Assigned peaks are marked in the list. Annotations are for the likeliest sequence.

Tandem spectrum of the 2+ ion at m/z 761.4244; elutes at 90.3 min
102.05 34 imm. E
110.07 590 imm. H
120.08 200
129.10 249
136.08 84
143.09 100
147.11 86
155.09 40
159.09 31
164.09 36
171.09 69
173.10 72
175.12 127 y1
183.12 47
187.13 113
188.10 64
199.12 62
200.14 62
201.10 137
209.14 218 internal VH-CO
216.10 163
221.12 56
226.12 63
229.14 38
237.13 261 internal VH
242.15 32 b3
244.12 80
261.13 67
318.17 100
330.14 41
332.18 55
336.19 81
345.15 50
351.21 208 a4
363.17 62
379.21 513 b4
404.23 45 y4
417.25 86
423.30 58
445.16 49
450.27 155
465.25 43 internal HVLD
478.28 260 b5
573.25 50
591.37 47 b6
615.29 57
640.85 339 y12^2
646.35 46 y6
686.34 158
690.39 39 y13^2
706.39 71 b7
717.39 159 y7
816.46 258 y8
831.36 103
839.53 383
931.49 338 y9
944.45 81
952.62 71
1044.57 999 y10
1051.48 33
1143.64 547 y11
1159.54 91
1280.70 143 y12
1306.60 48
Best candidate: AAVHVLDVAELSAAR (prob. 99%)
Molecular formula: C66H112N20O21; Error: +2.1 ppm; Intensity explained: 59%; Bonds covered: 10 of 14; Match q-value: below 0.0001; Protein: Proteasome activator complex subunit 1 (PSME1, A0A8V0XHF1); Protein's organism: Gallus gallus; Order not fixed by the main ion series: E10-L11, S12-A14

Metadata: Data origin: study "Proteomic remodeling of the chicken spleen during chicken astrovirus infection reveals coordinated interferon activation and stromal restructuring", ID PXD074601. This one is from Gallus gallus. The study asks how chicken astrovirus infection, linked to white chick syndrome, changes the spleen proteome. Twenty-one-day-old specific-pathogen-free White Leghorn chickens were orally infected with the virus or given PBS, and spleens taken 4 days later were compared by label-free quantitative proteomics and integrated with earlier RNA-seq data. Experimental condition: strain: specific-pathogen-free White Leghorn; material: spleen; time: 4 days post-infection. Proteins were digested with trypsin. The mass spectrometer was Q Exactive.